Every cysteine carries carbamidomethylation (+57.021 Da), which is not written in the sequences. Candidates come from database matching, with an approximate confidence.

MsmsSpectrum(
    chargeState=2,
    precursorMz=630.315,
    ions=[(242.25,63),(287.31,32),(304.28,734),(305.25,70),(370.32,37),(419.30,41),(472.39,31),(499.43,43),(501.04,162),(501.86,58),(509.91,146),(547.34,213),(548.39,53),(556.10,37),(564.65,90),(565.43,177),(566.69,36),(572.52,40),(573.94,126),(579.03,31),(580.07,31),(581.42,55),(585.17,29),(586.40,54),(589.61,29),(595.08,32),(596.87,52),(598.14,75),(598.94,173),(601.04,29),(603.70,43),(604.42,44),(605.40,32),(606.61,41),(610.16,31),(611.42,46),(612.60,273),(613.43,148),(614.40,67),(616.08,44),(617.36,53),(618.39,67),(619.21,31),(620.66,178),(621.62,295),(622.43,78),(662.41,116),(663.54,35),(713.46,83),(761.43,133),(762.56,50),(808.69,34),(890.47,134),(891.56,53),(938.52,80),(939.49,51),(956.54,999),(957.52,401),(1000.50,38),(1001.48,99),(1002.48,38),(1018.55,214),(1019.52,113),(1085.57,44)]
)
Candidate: IQQEVDKDER (prob. 0.99)
Modifications: none
Monoisotopic mass: 1258.6153 Da
Explained intensity: 66%
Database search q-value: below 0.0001
Observed mass: 1258.615 Da
Order not shown by the fragments: none
Annotated peaks:
b2 242.25
y2 304.28
b3 370.32
y3 419.30
b4 499.43
y8-H2O^2 501.04
y8^2 509.91
y4 547.34
y4 iso1 548.39
y9^2 573.94
b5-NH3 581.42
p-H2O^2 621.62
y5 662.41
y5 iso1 663.54
b6 713.46
y6 761.43
y6 iso1 762.56
y7 890.47
y7 iso1 891.56
b8-H2O 938.52
b8 956.54
b8 iso1 957.52
y8-H2O 1000.50
y8-NH3 1001.48
y8-NH3 iso1 1002.48
y8 1018.55
y8 iso1 1019.52
b9 1085.57

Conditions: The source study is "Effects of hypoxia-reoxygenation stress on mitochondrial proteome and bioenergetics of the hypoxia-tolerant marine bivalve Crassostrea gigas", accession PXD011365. The sample analysed here came from Magallana gigas. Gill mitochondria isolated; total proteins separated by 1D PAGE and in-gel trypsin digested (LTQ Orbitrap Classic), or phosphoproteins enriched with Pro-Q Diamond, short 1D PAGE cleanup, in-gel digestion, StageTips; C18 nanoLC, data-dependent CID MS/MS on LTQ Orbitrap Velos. The sample: material: gill mitochondria; extract: phosphoprotein-enriched mitochondrial proteins. The digestion used trypsin. Fragment m/z values are accurate only to about 0.5.